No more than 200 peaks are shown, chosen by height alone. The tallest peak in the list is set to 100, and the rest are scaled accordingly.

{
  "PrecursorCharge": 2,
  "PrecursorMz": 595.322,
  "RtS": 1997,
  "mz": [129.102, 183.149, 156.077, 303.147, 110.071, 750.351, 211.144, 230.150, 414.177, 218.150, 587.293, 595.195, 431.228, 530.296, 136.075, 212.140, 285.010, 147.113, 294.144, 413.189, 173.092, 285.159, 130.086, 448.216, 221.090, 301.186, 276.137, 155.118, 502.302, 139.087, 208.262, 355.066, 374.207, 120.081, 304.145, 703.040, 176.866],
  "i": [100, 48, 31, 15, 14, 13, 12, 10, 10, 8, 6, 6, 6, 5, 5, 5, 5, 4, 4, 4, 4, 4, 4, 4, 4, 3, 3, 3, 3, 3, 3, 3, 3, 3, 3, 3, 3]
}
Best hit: TKPIYGVQFH
Match probability: 0.98
Matched intensity: 36%
Bond coverage: 5 of 9
Taxon: Methanocaldococcus jannaschii
Specificity: one end was not made by the enzyme
Assigned peaks: 110.071: immonium H | 120.081: immonium F | 136.075: immonium Y | 156.077: y1+ | 212.140: b2-H2O+ | 230.150: b2+ | 303.147: y2+ | 374.207: internal-PIY | 414.177: y3-NH3+ | 431.228: internal-PIYG | 448.216: internal-YGVQ | 502.302: internal-KPIY | 530.296: internal-PIYGV | 587.293: y5+ | 750.351: y6+

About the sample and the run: The biological material was derived from Methanocaldococcus jannaschii. The study asks which residues near Asn109 catalyse its conversion to a stable succinimide in Methanocaldococcus jannaschii glutamine amidotransferase (MjGATase). Wild-type and single and double point-mutant proteins were purified, digested in-gel with trypsin and analysed by LC-MS/MS. The goal was to measure the proportions of intact Asn109, succinimide and Asp/isoAsp forms. Sample details: material: purified recombinant glutamine amidotransferase, in-gel tryptic peptides; genotype: D110N substitution. Enzyme used for proteolysis: trypsin. The experiment used Q Exactive HF as its mass spectrometer.